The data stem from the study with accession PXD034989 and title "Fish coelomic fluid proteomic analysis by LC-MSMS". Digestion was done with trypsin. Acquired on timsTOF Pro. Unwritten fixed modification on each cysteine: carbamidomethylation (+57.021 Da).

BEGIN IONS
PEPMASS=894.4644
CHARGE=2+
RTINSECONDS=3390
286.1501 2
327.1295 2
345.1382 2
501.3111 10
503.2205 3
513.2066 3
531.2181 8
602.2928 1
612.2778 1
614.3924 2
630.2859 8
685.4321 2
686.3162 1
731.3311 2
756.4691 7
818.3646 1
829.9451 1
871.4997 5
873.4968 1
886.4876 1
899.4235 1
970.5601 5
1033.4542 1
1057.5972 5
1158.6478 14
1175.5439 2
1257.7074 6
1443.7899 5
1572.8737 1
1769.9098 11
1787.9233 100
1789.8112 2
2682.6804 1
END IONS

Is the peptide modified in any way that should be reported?
No, none to report.

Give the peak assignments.
501.3111 is y4+, 614.3924 is y5+ +L, 685.4321 is y6+ +A, 756.4691 is y7+ +A, 871.4997 is y8+ +D, 970.5601 is y9+ +V, 1057.5972 is y10+ +S, 1158.6478 is y11+ +T, 1257.7074 is y12+ +V, 1443.7899 is y13+ +W, 829.9451 is y15++ +SQ, 345.1382 is b3+ +ESQ, 531.2181 is b4+ +W, 630.2859 is b5+ +V, 731.3311 is b6+ +T, 818.3646 is b7+ +S, 327.1295 is b3-H2O+, 513.2066 is b4-H2O+, 612.2778 is b5-H2O+, 899.4235 is b8-H2O+, 503.2205 is a4+, 602.2928 is a5+, 1787.9233 is p+

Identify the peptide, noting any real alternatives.
#1 ESQWVTSVDAALPTKR - 0.99

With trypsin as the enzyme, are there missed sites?
1, C-terminal to K15.

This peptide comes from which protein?
Ig-like domain-containing protein (A0A8C1ZV72, Cyprinus carpio), residues 174 to 189; the same sequence is also encoded elsewhere (other genes: 2).

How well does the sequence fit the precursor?
The computed m/z is 894.4680; the error is therefore -4.0 ppm.

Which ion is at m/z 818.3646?
For m/z 818.3646, the assignment is b7+: the first 7 residues (ESQWVTS), charge 1+.